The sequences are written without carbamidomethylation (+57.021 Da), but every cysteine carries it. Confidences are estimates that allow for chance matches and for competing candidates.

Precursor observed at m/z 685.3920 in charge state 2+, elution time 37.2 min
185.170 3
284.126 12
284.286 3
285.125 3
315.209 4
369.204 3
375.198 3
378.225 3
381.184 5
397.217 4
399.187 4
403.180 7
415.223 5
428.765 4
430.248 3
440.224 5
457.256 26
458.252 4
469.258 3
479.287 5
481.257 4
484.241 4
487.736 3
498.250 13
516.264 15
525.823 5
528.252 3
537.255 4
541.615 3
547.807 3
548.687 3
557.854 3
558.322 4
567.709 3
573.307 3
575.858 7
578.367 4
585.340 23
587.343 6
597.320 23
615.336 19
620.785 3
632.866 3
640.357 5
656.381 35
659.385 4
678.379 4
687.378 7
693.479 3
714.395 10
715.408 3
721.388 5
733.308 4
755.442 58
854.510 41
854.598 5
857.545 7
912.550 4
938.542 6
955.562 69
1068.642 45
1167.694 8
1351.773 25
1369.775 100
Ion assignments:
m/z 1369.775: prec+
m/z 955.562: y9+
m/z 755.442: y7+
m/z 1068.642: y10+
m/z 854.510: y8+
m/z 656.381: y6+
m/z 457.256: y4+
m/z 597.320: b6-H2O+
m/z 585.340: y5+
m/z 615.336: b6+
m/z 516.264: b5+
m/z 498.250: b5-H2O+
m/z 284.126: b3-H2O+
m/z 714.395: b7+
m/z 1167.694: y11+
m/z 575.858: y11-NH3++
m/z 938.542: y9-NH3+
m/z 440.224: y4-NH3+
m/z 525.823: y10-H2O++
m/z 415.223: b4+
m/z 378.225: y7++
Peptide call: DSVLTVVAKPNAR
Confidence: firm, 99%
Not ruled out: none close
Share of listed intensity explained: 74%
Bond coverage: 8 of 12
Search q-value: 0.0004
Stretches of unproven order: D1-S2, P10-R13

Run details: Digestion of the proteins employed trypsin. MS instrument: timsTOF Pro.